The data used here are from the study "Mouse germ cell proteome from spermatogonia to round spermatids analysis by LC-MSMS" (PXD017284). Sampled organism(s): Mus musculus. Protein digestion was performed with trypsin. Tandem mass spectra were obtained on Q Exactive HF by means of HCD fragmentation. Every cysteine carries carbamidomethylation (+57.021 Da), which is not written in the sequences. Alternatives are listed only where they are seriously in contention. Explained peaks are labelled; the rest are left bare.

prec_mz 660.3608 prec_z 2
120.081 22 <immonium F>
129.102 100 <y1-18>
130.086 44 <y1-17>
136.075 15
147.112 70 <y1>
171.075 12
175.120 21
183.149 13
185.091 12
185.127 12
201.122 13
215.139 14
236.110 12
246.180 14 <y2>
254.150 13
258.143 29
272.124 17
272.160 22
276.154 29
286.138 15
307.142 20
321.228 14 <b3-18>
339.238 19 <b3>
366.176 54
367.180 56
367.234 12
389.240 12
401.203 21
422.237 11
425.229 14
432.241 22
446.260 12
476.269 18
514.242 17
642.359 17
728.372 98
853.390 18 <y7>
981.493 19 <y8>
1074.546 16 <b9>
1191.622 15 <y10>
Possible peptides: {"KPLKTEDDFVK": 0.99}
Elemental formula: C60H98N14O19 | Calculated mass: 1318.7133 Da | Matched intensity: 36% | Bonds covered: 5 of 10 | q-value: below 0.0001 | Protein match: Ribosomal RNA processing protein 1 homolog B (Rrp1b, Q91YK2) | Location: 600-610 | Species: Mus musculus | Observed mass: 1318.707 Da